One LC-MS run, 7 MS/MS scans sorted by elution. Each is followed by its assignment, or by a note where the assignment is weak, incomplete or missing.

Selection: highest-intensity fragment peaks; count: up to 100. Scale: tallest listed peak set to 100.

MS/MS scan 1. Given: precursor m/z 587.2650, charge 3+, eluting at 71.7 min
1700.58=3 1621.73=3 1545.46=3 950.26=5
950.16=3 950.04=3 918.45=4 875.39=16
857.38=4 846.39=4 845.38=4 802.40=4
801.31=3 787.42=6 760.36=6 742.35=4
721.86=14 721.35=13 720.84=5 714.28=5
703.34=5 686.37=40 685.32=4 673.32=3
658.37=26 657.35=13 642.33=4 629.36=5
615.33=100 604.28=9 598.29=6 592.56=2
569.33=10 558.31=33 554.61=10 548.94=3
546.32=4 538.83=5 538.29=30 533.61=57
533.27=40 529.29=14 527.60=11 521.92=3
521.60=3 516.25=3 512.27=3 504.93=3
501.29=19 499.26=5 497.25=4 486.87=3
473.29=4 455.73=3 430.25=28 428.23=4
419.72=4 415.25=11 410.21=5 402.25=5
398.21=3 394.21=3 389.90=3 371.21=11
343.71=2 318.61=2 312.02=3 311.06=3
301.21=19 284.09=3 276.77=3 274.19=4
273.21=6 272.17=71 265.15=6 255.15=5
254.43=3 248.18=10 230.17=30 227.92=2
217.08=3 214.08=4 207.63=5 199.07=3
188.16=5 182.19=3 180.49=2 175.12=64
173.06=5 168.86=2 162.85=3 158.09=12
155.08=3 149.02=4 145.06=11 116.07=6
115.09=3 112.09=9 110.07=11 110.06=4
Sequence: (+229.16)-AEAGGATNGSSTSS(+79.97)PR via the M+1 peak (confidence 0.65); or (+229.16)-AEAGGATN(+0.98)GSS(+79.97)TSSPR (confidence 0.10); or (+229.16)-AEAGGATNGSSTS(+79.97)SPR via the M+1 peak (confidence 0.10)
Observed mass: 1758.773 Da (M+1 peak)
Ion assignments, assuming the first:
y1	175.12
y2	272.17
y6	714.28
y7	801.31
y15³⁺	486.87
b1	301.21
b2	430.25
b3	501.29
b4	558.31
b5	615.33
b6	686.37
b7	787.42
y1-NH3	158.09
y2-NH3	255.15
y4-H3PO4	428.23
y7-H3PO4	703.34
y8-H3PO4	760.36
a1	273.21
a2	402.25
a3	473.29
a6	658.37
int GS	145.06
Imm-R-NH3	112.09
intact tag	230.17

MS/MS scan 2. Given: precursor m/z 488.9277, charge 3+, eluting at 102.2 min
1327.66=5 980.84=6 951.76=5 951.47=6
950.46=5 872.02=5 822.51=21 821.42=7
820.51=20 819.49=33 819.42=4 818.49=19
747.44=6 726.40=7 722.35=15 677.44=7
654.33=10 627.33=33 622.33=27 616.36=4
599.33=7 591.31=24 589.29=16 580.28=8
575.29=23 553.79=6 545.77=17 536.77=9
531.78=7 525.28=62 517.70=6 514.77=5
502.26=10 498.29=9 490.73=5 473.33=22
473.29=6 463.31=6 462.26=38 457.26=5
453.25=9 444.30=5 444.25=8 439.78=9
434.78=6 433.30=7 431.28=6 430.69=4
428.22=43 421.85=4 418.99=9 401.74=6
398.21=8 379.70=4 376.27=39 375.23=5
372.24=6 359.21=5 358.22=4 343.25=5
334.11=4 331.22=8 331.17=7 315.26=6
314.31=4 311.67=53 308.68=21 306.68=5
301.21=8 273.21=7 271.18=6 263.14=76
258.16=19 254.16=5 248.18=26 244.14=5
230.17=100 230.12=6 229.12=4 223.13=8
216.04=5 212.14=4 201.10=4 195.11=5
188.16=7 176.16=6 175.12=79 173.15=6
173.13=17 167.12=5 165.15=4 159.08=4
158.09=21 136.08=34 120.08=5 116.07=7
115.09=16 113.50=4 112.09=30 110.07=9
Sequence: none found
Observed mass: 1463.761 Da

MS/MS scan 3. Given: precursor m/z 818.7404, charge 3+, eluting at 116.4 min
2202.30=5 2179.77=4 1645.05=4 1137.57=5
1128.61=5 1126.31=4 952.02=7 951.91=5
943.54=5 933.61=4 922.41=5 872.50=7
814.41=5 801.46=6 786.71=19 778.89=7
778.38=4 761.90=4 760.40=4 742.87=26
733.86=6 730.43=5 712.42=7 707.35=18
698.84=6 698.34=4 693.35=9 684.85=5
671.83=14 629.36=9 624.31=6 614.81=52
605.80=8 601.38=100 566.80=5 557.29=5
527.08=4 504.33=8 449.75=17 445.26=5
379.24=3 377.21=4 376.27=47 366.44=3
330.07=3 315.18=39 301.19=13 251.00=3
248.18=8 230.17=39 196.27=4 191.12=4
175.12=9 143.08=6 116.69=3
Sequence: (+229.16)-RQDIS(+79.97)SAGSN(+0.98)GGAAAAEPQK(+229.16) (confidence 0.90)
Modifications: a TMT 6/10/11-plex tag on the N-terminus, phosphorylation on S5, deamidation on N10 and a TMT 6/10/11-plex tag on K20
Theoretical neutral mass: 2453.1953 Da
Observed mass: 2453.199 Da
Ion assignments:
y1	376.27
y2	504.33
y3	601.38
y3²⁺	301.19
y4	730.43
y5	801.46
y6	872.50
y7	943.54
y10	1128.61
b3	629.36
b3²⁺	315.18
y4-H2O	712.42
b6-H3PO4²⁺	449.75
b9-H3PO4²⁺	557.29
b10-H3PO4²⁺	614.81
b12-H3PO4²⁺	671.83
b13-H3PO4²⁺	707.35
b14-H3PO4²⁺	742.87
b15-H3PO4²⁺	778.38
int AA	143.08
intact tag	230.17

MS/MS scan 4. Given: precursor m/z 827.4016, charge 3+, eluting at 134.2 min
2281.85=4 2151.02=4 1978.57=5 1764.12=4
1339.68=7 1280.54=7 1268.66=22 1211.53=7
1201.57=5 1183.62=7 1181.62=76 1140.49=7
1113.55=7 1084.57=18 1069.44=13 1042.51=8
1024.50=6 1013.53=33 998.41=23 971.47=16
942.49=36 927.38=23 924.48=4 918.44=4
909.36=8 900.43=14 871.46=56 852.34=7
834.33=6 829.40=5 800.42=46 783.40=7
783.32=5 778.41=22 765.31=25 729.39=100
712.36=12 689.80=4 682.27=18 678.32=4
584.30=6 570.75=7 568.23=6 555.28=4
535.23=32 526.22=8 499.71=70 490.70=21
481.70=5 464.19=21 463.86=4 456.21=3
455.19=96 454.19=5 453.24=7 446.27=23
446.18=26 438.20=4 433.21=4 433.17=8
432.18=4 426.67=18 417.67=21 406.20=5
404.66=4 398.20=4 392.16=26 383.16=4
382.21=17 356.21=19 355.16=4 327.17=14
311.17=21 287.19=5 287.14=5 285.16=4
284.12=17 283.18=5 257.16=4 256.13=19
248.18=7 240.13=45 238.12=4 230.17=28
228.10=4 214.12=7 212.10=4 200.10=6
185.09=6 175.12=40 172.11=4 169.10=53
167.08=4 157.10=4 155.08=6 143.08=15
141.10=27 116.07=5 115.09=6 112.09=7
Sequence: (+229.16)-GS(+79.97)GGGGTSGAAAASPAAAAAPGETAVR via the M+1 peak (confidence 0.90)
Modifications: a TMT 6/10/11-plex tag on the N-terminus and phosphorylation on S2
Theoretical neutral mass: 2478.1703 Da
Observed mass: 2479.183 Da (M+1 peak)
Ion assignments:
y1	175.12
y4	446.27
y7	729.39
y8	800.42
y9	871.46
y10	942.49
y11	1013.53
y12	1084.57
y13	1181.62
y14	1268.66
y15	1339.68
b1	287.19
b2	454.19
b4	568.23
b6	682.27
b7	783.32
b9	927.38
b10	998.41
b11	1069.44
b12	1140.49
b13	1211.53
y2-NH3	257.16
y7-NH3	712.36
y8-NH3	783.40
y10-H2O	924.48
b2-H3PO4	356.21
b6-H3PO4	584.30
b7-H2O	765.31
b8-H2O	852.34
b9-H3PO4	829.40
b9-H2O	909.36
b10-H3PO4	900.43
b11-H3PO4	971.47
b12-H3PO4	1042.51
b13-H3PO4	1113.55
b14-H2O	1280.54
int AA-CO	115.09
int PA-CO	141.10
int AA	143.08
int PG	155.08
int SP-CO	157.10
int SP-H2O	167.08
int PA	169.10
int SP	185.09
int GAA	200.10
int AAA	214.12
int ASP-H2O	238.12
int PAA	240.13
int ASP	256.13
int PGE	284.12
int AAAA	285.16
int SGAA	287.14
int PAAA	311.17
int AASP	327.17
int APGE	355.16
int PAAAA	382.21
int PAAAAA	453.24
int PGETA	456.21
int PGETAV	555.28
Imm-R-NH3	112.09
intact tag	230.17

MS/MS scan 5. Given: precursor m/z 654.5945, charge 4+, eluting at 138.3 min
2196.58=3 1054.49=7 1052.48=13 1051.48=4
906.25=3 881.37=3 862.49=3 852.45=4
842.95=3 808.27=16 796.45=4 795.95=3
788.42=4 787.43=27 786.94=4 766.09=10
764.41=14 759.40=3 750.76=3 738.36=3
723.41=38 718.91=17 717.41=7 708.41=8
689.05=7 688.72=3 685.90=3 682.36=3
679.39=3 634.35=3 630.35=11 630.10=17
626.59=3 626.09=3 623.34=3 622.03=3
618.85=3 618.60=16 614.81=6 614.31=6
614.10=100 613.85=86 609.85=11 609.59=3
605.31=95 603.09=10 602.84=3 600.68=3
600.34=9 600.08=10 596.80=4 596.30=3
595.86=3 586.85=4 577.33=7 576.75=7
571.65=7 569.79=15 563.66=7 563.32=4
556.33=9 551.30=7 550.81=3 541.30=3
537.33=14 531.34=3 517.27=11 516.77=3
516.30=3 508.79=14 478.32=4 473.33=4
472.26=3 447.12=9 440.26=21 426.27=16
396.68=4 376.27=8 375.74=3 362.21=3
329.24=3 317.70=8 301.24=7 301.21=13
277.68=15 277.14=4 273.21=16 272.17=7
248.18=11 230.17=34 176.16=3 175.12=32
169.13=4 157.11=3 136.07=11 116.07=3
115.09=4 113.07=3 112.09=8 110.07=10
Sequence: (+229.16)-APRPVEPLTY(+79.97)THRPGPM(+15.99)ITR via the M+1 peak (confidence 0.30); or (+229.16)-APRPVEPLTYT(+79.97)HRPGPM(+15.99)ITR via the M+1 peak (confidence 0.30); or (+229.16)-APRPVEPLT(+79.97)YTHRPGPM(+15.99)ITR via the M+1 peak (confidence 0.15)
Observed mass: 2614.349 Da (M+1 peak)
Ion assignments, assuming the first:
y1	175.12
y8²⁺	472.26
b1	301.21
b3²⁺	277.68
b5²⁺	375.74
b6²⁺	440.26
b9²⁺	595.86
y1-H2O	157.11
y7-CH4SO	723.41
b3-NH3	537.33
b4-NH3²⁺	317.70
b6-NH3	862.49
b9-H2O²⁺	586.85
a1	273.21
Imm-H	110.07
Imm-R-NH3	112.09
Imm-Y	136.07
intact tag	230.17

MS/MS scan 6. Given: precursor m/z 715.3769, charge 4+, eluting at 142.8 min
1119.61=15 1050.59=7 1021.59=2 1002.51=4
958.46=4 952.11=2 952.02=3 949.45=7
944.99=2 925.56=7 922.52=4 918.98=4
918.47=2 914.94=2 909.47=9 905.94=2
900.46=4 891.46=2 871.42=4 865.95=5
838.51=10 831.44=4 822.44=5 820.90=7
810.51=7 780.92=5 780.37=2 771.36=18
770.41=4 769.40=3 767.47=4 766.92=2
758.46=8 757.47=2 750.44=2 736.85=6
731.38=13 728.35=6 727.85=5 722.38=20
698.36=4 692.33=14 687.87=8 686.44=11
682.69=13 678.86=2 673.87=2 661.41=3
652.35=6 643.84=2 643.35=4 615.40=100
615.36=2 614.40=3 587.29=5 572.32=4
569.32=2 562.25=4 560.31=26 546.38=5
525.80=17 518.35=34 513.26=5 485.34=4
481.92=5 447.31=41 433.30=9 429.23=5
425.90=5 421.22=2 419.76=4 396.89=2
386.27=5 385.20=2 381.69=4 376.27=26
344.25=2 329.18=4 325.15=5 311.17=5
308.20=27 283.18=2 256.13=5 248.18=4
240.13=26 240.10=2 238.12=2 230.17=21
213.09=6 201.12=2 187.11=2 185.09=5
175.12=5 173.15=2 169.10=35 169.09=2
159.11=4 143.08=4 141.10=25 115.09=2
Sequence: (+229.16)-RVPANAPDS(+79.97)PSASVTSSPAAAPAAK(+229.16) (confidence 0.98)
Modifications: a TMT 6/10/11-plex tag on the N-terminus, phosphorylation on S9 and a TMT 6/10/11-plex tag on K25
Theoretical neutral mass: 2857.4741 Da
Observed mass: 2857.478 Da
Ion assignments:
y1	376.27
y2	447.31
y3	518.35
y4	615.40
y4²⁺	308.20
y5	686.44
y6	757.47
y8	925.56
b1	386.27
b2	485.34
b5	767.47
b6	838.51
b6²⁺	419.76
b8	1050.59
b8²⁺	525.80
b12²⁺	736.85
b13²⁺	780.37
b5-NH3	750.44
b9-H3PO4	1119.61
b9-H3PO4²⁺	560.31
b11-H3PO4²⁺	652.35
b11-H2O²⁺	692.33
b12-H3PO4²⁺	687.87
b12-H2O²⁺	727.85
b13-H3PO4²⁺	731.38
b13-H2O²⁺	771.36
b14-H3PO4²⁺	780.92
b14-H2O²⁺	820.90
b15-H3PO4²⁺	831.44
b15-H2O²⁺	871.42
b16-H2O²⁺	914.94
b17-H3PO4²⁺	918.47
b17-H2O²⁺	958.46
b19-H3PO4²⁺	1002.51
a6	810.51
int AA-CO	115.09
int PA-CO	141.10
int AA	143.08
int SV-CO	159.11
int PA	169.10
int PS	185.09
int SV	187.11
int VT	201.12
int PD	213.09
int PSA-H2O	238.12
int PAA	240.13
int PSA	256.13
int PAAA	311.17
intact tag	230.17
b12-H2O²⁺+i	728.35
b17-H3PO4²⁺+i	918.98

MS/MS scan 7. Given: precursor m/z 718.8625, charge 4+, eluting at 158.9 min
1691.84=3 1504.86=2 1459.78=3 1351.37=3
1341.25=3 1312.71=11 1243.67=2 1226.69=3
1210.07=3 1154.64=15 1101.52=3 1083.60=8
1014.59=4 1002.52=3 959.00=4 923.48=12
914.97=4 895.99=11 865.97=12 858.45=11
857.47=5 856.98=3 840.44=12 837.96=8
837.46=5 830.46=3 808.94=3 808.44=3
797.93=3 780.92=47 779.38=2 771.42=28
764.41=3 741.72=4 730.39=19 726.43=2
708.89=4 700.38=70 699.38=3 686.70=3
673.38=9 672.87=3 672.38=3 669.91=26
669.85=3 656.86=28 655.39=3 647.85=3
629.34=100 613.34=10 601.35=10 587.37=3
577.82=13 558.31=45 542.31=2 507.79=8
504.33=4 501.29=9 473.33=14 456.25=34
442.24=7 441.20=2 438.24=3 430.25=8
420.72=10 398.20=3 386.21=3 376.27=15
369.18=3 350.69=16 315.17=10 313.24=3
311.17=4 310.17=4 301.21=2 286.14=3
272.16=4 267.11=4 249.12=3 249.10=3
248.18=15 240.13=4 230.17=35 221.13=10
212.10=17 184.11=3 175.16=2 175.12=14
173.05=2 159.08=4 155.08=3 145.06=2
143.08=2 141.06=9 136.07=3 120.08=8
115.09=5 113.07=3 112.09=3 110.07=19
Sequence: (+229.16)-AEAGAAASANGITFSAAS(+79.97)GSGK(+229.16)PPSR via the M+1 peak (confidence 0.55); or (+229.16)-AEAGAAASAN(+0.98)GITFS(+79.97)AASGSGK(+229.16)PPSR (confidence 0.35)
Observed mass: 2871.421 Da (M+1 peak)
Ion assignments, assuming the first:
y1	175.12
y4	456.25
y8	1014.59
y8²⁺	507.79
y13²⁺	779.38
b1	301.21
b2	430.25
b3	501.29
b4	558.31
b5	629.34
b6	700.38
b7	771.42
b8	858.45
y4-H2O	438.24
y9-H3PO4	1083.60
y9-H3PO4²⁺	542.31
y10-H3PO4	1154.64
y10-H3PO4²⁺	577.82
y11-H3PO4²⁺	613.34
y12-H3PO4	1312.71
y12-H3PO4²⁺	656.86
y13-H3PO4	1459.78
y13-H3PO4²⁺	730.39
y14-H3PO4²⁺	780.92
y15-H3PO4²⁺	837.46
y16-H3PO4²⁺	865.97
b8-H2O	840.44
a5	601.35
a6	672.38
a8	830.46
int AA-CO	115.09
int AS-H2O	141.06
int AA	143.08
int GS	145.06
int AS	159.08
int TF-CO	221.13
int TF	249.12
int GIT	272.16
Imm-R-NH3	112.09
Imm-F	120.08
intact tag	230.17
y15-H3PO4²⁺+i	837.96

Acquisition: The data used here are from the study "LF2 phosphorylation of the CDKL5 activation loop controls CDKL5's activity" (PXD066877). The sample analysed here came from Chlamydomonas reinhardtii. Flagella proteins separated by SDS-PAGE, in-gel trypsin digestion, TMT 6-plex labelling, high-pH reversed-phase fractionation (8 fractions) or Fe-NTA phosphopeptide enrichment; nanoLC C18 on Q Exactive Plus or Orbitrap Fusion. Digest: trypsin. Fragmentation: HCD.